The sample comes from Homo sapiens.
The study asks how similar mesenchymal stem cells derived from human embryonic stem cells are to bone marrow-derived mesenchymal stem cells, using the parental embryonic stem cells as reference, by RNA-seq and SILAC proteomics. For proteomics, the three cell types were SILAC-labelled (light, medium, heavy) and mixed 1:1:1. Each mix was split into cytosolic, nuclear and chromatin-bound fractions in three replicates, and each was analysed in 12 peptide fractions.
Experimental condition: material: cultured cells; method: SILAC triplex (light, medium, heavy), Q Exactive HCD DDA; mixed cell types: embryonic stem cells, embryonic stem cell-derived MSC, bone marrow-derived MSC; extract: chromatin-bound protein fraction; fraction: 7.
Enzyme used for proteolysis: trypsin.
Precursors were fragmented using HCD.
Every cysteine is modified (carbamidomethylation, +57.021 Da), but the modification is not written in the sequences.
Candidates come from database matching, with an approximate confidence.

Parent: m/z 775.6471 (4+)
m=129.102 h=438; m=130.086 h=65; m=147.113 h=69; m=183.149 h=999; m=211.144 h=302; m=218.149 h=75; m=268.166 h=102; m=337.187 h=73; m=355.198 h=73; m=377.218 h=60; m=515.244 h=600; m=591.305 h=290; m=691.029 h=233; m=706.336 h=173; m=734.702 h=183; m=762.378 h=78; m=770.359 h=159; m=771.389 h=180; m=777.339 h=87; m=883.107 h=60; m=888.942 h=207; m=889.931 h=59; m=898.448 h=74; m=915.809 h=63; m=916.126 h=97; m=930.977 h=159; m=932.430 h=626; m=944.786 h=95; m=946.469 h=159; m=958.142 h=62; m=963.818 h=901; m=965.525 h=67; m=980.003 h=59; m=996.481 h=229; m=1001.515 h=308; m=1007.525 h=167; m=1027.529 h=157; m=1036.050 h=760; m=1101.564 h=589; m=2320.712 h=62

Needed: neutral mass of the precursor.
The value is 3098.559 Da, the product of (m/z − 1.00728) and 4.

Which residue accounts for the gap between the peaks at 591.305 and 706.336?
The two peaks differ by 115.031; this matches aspartate (D), residue mass 115.027.

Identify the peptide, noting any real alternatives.
PLGSVNSDKPLTNPRPPSVGGPPEDSGASAAK
Confidence: 99%

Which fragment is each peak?
129.102  y1-18
130.086  y1-17
147.113  y1
183.149  a2
211.144  b2
218.149  y2
268.166  b3
337.187  b4-18
355.198  b4
515.244  y11(2+)
591.305  y7
691.029  b21(3+)
706.336  y8
734.702  y23(3+)
762.378  y17(2+)
770.359  b8
771.389  p-17(4+)
888.942  y19(2+)
898.448  b9
915.809  y28(3+)
932.430  y10
963.818  y30(3+)
996.481  y21(2+)
1001.515  y31(3+)
1007.525  b20(2+)
1027.529  b21-17(2+)
1036.050  b21(2+)
1101.564  y23(2+)

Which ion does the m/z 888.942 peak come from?
It is y19(2+) at m/z 888.942: the last 19 residues (PRPPSVGGPPEDSGASAAK), charge 2+.

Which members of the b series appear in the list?
b2, b3, b4, b8, b9, b20 and b21.

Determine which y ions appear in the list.
y1, y2, y7, y8, y10, y11, y17, y19, y21, y23, y28, y30 and y31.